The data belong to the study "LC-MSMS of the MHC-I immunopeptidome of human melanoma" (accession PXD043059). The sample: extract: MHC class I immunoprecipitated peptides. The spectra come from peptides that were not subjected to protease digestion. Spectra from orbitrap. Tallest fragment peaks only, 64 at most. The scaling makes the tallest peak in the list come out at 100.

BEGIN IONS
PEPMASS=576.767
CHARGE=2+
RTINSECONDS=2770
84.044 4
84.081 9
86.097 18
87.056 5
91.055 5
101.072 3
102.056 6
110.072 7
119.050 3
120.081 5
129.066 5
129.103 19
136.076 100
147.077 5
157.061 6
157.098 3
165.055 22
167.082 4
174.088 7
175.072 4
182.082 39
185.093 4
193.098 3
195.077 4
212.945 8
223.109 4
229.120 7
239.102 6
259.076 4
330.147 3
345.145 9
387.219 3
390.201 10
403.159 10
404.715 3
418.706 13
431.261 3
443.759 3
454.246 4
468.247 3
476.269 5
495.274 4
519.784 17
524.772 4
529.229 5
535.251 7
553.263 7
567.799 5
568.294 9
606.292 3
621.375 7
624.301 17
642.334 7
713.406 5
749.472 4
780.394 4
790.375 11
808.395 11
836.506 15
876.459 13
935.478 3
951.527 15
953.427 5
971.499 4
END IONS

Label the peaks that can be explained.
182.082 y1, 345.145 y2, 529.229 y4, 175.072 b2, 390.201 b4, 553.263 b5, 624.301 b6, 808.395 b8, 157.061 b2-H2O, 535.251 b5-H2O, 606.292 b6-H2O, 790.375 b8-H2O, 953.427 b9-H2O, 147.077 a2, 780.394 a8, 157.098 int PS-CO, 167.082 int PS-H2O, 185.093 int PS, 84.081 imm. K-NH3, 136.076 imm. Y

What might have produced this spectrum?
#1 SSSKYAPSYY [0.99]

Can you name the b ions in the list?
b2, b4, b5, b6 and b8.

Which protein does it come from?
ATPase family AAA domain-containing protein 2 (ATAD2, Q6PL18), residues 1114 to 1123.